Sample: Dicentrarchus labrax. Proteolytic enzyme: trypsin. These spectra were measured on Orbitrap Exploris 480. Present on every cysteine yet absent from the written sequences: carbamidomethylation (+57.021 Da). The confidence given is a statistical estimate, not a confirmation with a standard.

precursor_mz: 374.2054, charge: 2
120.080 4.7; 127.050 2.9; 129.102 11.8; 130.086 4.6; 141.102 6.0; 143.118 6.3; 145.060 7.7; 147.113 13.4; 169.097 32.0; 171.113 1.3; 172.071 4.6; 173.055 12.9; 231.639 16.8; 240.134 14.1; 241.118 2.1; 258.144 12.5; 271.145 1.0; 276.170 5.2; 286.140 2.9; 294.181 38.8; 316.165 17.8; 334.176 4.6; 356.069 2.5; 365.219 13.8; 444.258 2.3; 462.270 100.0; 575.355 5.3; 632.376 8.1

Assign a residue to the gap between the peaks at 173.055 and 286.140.
Subtraction gives 113.085, which matches the residue mass of leucine or isoleucine (L/I) (113.084).

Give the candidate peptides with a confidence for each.
N[Deamidated]GIPAFK - near certain, 99%

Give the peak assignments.
147.11 is y1 +K; 294.18 is y2 +F; 365.22 is y3 +A; 462.27 is y4 +P; 231.64 is y4(2+); 575.36 is y5 +I; 632.38 is y6 +G; 173.06 is b2 +N[Deamidated]G; 286.14 is b3 +I; 129.10 is y1-H2O; 130.09 is y1-NH3; 276.17 is y2-H2O; 444.26 is y4-H2O; 145.06 is a2; 258.14 is a3; 141.10 is int. PA-CO; 143.12 is int. GI-CO; 169.10 is int. PA; 171.11 is int. GI; 316.17 is int. PAF; 120.08 is Imm-F

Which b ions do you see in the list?
b2 and b3.